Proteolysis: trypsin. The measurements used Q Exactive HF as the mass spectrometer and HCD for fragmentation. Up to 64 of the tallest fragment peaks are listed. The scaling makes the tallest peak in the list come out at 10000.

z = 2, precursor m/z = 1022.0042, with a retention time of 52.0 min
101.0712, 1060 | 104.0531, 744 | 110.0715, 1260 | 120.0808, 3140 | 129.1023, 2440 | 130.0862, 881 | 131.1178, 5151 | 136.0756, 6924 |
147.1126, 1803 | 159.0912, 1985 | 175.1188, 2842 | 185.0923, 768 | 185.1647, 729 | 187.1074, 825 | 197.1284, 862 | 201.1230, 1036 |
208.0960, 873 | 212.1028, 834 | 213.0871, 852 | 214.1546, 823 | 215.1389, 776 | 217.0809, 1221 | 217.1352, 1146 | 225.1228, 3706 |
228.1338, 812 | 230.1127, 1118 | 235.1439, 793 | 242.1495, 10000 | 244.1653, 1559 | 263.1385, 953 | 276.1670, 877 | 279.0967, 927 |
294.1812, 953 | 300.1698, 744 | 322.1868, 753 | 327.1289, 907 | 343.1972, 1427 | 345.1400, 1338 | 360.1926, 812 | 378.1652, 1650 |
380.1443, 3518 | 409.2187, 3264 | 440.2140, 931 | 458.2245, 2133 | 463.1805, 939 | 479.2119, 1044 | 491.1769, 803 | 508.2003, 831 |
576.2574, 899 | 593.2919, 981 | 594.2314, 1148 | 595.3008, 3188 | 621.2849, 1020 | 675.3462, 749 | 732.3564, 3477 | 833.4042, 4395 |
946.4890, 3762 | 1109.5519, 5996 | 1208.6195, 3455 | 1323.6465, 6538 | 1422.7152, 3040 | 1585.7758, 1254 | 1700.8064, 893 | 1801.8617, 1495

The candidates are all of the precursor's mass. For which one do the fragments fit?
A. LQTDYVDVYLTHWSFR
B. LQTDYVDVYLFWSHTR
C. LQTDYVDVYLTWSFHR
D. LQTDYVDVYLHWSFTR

Answer: A
Ion types: b and y; matched: 18 for A, 15 for B, 15 for C and 15 for D.

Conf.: 0.99
Assigned peaks: immonium Q at 101.0712; immonium H at 110.0715; immonium F at 120.0808; immonium Y at 136.0756; immonium W at 159.0912; y1+ at 175.1188; internal LT-H2O at 197.1284; internal QT-H2O at 212.1028; a2+ at 214.1546; internal LT at 215.1389; internal TD at 217.0809; b2-NH3+ at 225.1228; internal QT at 230.1127; internal YV-CO at 235.1439; b2+ at 242.1495; internal YV at 263.1385; internal DY at 279.0967; y2+ at 322.1868; internal QTD-H2O at 327.1289; b3+ at 343.1972; internal QTD at 345.1400; internal DYV at 378.1652; internal TDY at 380.1443; y3+ at 409.2187; b4-H2O+ at 440.2140; b4+ at 458.2245; internal TDYV at 479.2119; internal QTDY at 508.2003; a5+ at 593.2919; y4+ at 595.3008; b5+ at 621.2849; y5+ at 732.3564; y6+ at 833.4042; y7+ at 946.4890; y8+ at 1109.5519; y9+ at 1208.6195; y10+ at 1323.6465; y11+ at 1422.7152; y12+ at 1585.7758; y13+ at 1700.8064; y14+ at 1801.8617